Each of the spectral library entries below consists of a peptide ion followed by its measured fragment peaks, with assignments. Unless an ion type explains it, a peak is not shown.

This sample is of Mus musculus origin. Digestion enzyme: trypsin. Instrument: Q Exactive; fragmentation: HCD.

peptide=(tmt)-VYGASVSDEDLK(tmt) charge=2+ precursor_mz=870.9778
102.055 1 imm. E
136.076 2 imm. Y
221.093 2 int. YG
230.170 100 whole tag
301.244 28 a1
329.239 33 b1
376.276 22 y1
464.307 4 a2
489.360 45 y2
492.302 12 b2
521.330 1 a3
549.323 13 b3
552.782 2 y8-NH3 2+
592.368 5 a4
604.387 6 y3
620.361 12 b4
679.397 2 a5
689.382 4 b5-H2O
707.393 10 b5
715.421 1 y4-H2O
733.429 10 y4
778.466 1 a6
788.450 2 b6-H2O
806.465 9 b6
848.459 2 y5
861.969 1 precursor-H2O 2+
862.473 2 precursor-H2O 2+ M+1
893.493 2 b7
917.477 1 y6-H2O
935.488 7 y6
1008.519 7 b8
1034.553 2 y7
1104.565 2 y8-NH3
1121.589 3 y8
1137.567 1 b9
1249.650 3 y10
1252.589 8 b10
1365.672 1 b11
1412.710 5 y11
1413.715 5 y11 M+1
Confidence in the match: 99%

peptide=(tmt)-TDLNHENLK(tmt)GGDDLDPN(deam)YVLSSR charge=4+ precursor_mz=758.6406
102.055 3 imm. E
110.072 100 imm. H
136.076 16 imm. Y
158.092 8 y1-NH3
175.119 21 y1
185.092 13 int. DP-CO
201.123 4 int. LS
213.087 30 int. DP
230.170 57 whole tag
235.144 5 int. YV-CO
245.124 7 y2-NH3
249.098 4 int. HE-H2O
262.151 5 y2
263.139 5 int. YV
267.109 4 int. HE
328.114 5 int. DPN(deam)
331.218 7 b1
332.157 6 y3-NH3
349.183 17 y3
376.150 15 int. PN(deam)Y
396.713 5 b5-H2O 2+
397.205 14 b5-NH3 2+
405.719 32 b5 2+
445.240 8 y4-NH3
446.245 74 b2
461.727 7 b6-NH3 2+
462.267 44 y4
468.743 4 y8 2+
470.240 23 b6 2+
475.218 5 int. PN(deam)YV
508.624 8 b9 3+
518.749 9 b7-NH3 2+
527.261 21 b7 2+
546.639 3 b11 3+
559.329 19 b3
561.336 29 y5
583.804 5 b8 2+
584.981 5 b12 3+
585.317 6 b12 3+ M+1
585.392 6 int. NLK(tmt)
587.334 4 int. K(tmt)GGD
623.323 14 b13 3+
645.376 13 a4
673.372 91 b4
699.361 11 b15 3+
706.387 3 y6-H2O
724.399 59 y6
762.433 5 b9 2+
782.436 5 b10-NH3 2+
810.431 7 b5
839.426 20 y7
876.966 5 b12 2+
918.469 6 y8-H2O
925.971 4 b13-NH3 2+
934.481 12 b13 2+
936.479 81 y8
1040.030 4 b15-NH3 2+
1048.539 9 b15 2+
Confidence in the match: 99%

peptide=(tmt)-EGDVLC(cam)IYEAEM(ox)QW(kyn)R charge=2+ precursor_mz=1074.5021
101.071 2 imm. Q
102.055 1 imm. E
112.087 3 imm. R-NH3
133.043 2 imm. C(cam)
136.076 7 imm. Y
158.093 5 y1-NH3
175.119 17 y1
201.087 2 int. EA
230.170 36 whole tag
246.127 3 int. LC(cam)-CO
274.122 2 int. LC(cam)
293.114 4 int. YE
331.218 15 a1
348.167 12 y2-NH3
359.213 18 b1
364.150 2 int. YEA
365.194 3 y2
416.234 8 b2
476.226 3 y3-NH3
493.251 3 y3
513.251 1 b3-H2O
531.262 100 b3
576.290 16 y4-CH4SO
602.338 4 a4
630.330 25 b4
640.286 2 y4
705.334 2 y5-CH4SO
715.421 4 a5
743.414 16 b5
776.369 12 y6-CH4SO
840.367 1 y6
875.450 7 a6
903.445 20 b6
905.407 4 y7-CH4SO
988.536 3 a7
1016.530 10 b7
1042.502 29 precursor-CH4SO 2+
1068.475 7 y8-CH4SO
1179.592 5 b8
1181.562 4 y9-CH4SO
1308.638 5 b9
1341.589 7 y10-CH4SO
1379.675 3 b10
1454.677 5 y11-CH4SO
1508.719 3 b11
1553.744 8 y12-CH4SO
1725.784 3 y14-CH4SO
Confidence in the match: 90%

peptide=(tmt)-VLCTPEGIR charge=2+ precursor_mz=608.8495
102.056 8 imm. E
112.087 2 imm. R-NH3
157.108 3 y1-H2O
158.093 11 y1-NH3
175.119 45 y1
230.170 100 whole tag
284.124 8 int. PEG
288.203 3 y2
301.244 23 a1
328.198 2 y3-NH3
329.239 30 b1
345.225 31 y3
442.323 12 b2
545.333 11 b3
571.322 3 y5
599.843 3 precursor-H2O 2+
646.379 20 b4
775.376 3 y7
872.473 3 b6
888.459 14 y8
929.497 8 b7
Confidence in the match: 99%

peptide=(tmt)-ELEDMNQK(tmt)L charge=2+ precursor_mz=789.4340
230.170 100 whole tag
331.218 26 a1
358.161 1 int. LED
359.213 50 b1
444.302 9 a2
472.297 16 b2
486.324 1 int. QK(tmt)
489.360 17 y2
573.344 7 a3
599.410 2 y3-H2O
600.396 3 y3-NH3
601.340 16 b3
617.418 6 y3
698.354 2 b4-H2O
714.434 3 y4-NH3
715.370 2 b8-NH3 2+
716.366 47 b4
723.887 3 b8 2+
724.387 5 b8 2+ M+1
731.405 2 int. MNQK(tmt)
731.461 7 y4
780.426 2 precursor-H2O 2+
780.924 4 precursor-NH3 2+
819.411 2 a5
845.474 2 y5-NH3
847.407 8 b5
862.502 16 y5
933.457 2 a6
960.500 1 y6-NH3
961.448 8 b6
977.530 6 y6
1061.518 1 a7
1088.557 2 y7-H2O
1089.505 5 b7
1219.657 4 y8
Confidence in the match: 99%

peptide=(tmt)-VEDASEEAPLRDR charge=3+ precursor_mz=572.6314
102.055 33 imm. E
112.087 13 imm. R-NH3
141.066 3 int. AS-H2O
141.102 4 int. AP-CO
157.108 6 y1-H2O
158.092 8 y1-NH3
159.076 3 int. AS
169.097 3 int. AP
175.119 100 y1
183.149 11 int. PL-CO
189.087 3 int. SE-CO
199.071 9 int. SE-H2O
211.144 5 int. PL
217.082 9 int. SE
230.170 38 whole tag
241.082 6 int. EE-H2O
245.076 4 int. ED
259.093 5 int. EE
272.135 5 y2-H2O
273.119 6 y2-NH3
290.146 12 y2
301.244 15 a1
320.182 24 y5-NH3 2+
328.114 3 int. SEE-H2O
328.695 22 y5 2+
329.238 19 b1
346.124 4 int. SEE
355.700 5 y6-NH3 2+
364.214 62 y6 2+
367.245 4 int. PLR
419.730 6 y7-H2O 2+
428.735 10 y7 2+
429.219 5 y3-NH3
430.286 3 a2
438.282 3 int. APLR
458.281 17 b2
482.272 12 int. PLRD
542.304 11 y4-NH3
563.286 3 y10-H2O 2+
629.805 4 y11 2+
638.372 9 y5-H2O
639.357 31 y5-NH3
644.345 32 b4
656.383 3 y5
694.325 2 y12 2+
703.382 6 a5
709.412 3 y6-H2O
710.393 11 y6-NH3
713.366 20 b5-H2O
731.377 22 b5
771.384 7 b12 2+
832.424 8 a6
839.436 4 y7-NH3
842.409 5 b6-H2O
860.419 28 b6
961.468 5 a7
968.477 3 y8-NH3
989.461 17 b7
1060.499 3 b8
Confidence in the match: 99%